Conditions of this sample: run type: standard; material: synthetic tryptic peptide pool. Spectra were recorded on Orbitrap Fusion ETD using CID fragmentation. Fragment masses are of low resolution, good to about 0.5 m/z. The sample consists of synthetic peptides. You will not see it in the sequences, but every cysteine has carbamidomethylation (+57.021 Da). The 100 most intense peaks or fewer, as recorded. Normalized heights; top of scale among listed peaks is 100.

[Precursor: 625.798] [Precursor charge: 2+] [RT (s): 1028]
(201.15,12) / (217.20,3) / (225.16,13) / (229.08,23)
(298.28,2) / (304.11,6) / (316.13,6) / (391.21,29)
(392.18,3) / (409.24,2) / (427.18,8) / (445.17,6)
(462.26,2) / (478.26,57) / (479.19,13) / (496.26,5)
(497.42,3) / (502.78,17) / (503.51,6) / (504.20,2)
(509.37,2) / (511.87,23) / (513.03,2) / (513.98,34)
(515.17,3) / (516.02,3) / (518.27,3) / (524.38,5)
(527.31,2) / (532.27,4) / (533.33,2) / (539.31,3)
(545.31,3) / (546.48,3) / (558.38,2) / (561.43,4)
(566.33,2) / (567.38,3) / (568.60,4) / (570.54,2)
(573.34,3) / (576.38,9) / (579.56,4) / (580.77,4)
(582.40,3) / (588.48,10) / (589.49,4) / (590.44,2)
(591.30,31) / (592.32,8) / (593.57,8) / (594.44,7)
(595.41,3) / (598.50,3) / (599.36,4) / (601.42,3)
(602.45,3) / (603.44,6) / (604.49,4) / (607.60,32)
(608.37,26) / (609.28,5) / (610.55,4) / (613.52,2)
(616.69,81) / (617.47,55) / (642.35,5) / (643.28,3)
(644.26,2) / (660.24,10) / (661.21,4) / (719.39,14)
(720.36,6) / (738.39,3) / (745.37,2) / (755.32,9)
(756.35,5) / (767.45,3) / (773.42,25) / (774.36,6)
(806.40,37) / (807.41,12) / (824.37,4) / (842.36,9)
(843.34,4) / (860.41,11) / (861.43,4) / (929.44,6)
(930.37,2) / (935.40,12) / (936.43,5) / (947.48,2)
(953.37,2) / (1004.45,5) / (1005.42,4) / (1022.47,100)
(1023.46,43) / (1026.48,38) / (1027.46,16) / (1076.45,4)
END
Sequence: VESESQLSSER
Assignment confidence: 99%
Lower-ranked matches: none in contention
Formula: C49H83N15O23
Intensity explained: 62%
Bond coverage: 10 of 10
Order not fixed by the main ion series: none
Peak identities:
y2: 304.11
y3: 391.21
y4: 478.26
y5: 591.30
y6: 719.39
y7: 806.40
y8: 935.40
y9: 1022.47
y9²⁺: 511.87
y10²⁺: 576.38
b2: 229.08
b3: 316.13
b4: 445.17
b5: 532.27
b6: 660.24
b7: 773.42
b8: 860.41
b9: 947.48
b10: 1076.45
y5-H2O: 573.34
y9-H2O: 1004.45
y9-H2O²⁺: 502.78
b4-H2O: 427.18
b6-H2O: 642.35
b7-H2O: 755.32
b8-H2O: 842.36
b9-H2O: 929.44
a2: 201.15
p-H2O²⁺: 616.69
y3 M+1: 392.18
y4 M+1: 479.19
y5 M+1: 592.32
b6 M+1: 661.21
y6 M+1: 720.36
b7 M+1: 774.36
y7 M+1: 807.41
b8 M+1: 861.43
y8 M+1: 936.43
y9 M+1: 1023.46